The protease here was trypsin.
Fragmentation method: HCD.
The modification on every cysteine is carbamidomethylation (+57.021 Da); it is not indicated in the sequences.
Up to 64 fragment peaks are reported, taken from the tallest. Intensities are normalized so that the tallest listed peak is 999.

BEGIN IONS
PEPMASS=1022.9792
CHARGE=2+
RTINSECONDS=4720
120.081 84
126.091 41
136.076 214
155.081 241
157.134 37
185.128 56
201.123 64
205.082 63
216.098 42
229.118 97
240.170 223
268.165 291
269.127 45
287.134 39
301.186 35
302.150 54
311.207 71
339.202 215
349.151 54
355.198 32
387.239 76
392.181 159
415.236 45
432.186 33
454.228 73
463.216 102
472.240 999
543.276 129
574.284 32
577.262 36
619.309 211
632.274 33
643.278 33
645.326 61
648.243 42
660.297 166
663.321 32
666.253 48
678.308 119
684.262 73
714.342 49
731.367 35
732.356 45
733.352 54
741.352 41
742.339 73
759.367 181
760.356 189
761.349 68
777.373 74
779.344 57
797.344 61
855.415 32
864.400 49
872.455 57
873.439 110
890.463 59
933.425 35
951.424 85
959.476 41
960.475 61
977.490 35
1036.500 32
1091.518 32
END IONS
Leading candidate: DLYANTVLSGGSTM[+15.9949]FPGIAD
Certainty: confident
Mods: oxidation on M14; Formula: C89H137N21O32S; Share of listed intensity explained: 71%; Bonds covered: 11 of 19; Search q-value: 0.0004
Labelled peaks:
120.081: immonium F
136.076: immonium Y
155.081: int(PG)
157.134: int(IA-CO)
185.128: int(IA)
201.123: a2
205.082: y2
216.098: int(NT)
229.118: b2
268.165: int(PGI)
269.127: int(ANT-H2O)
287.134: int(ANT)
302.150: int(FPG)
339.202: int(PGIA)
349.151: int(YAN)
392.181: b3
415.236: int(FPGI)
454.228: y5-H2O
463.216: b4
472.240: y5
577.262: b5
619.309: y6
660.297: b6-H2O
678.308: b6
759.367: b7-H2O
760.356: b7-NH3
777.373: b7
872.455: b8-H2O
873.439: b8-NH3
890.463: b8
959.476: b9-H2O
960.475: b9-NH3
977.490: b9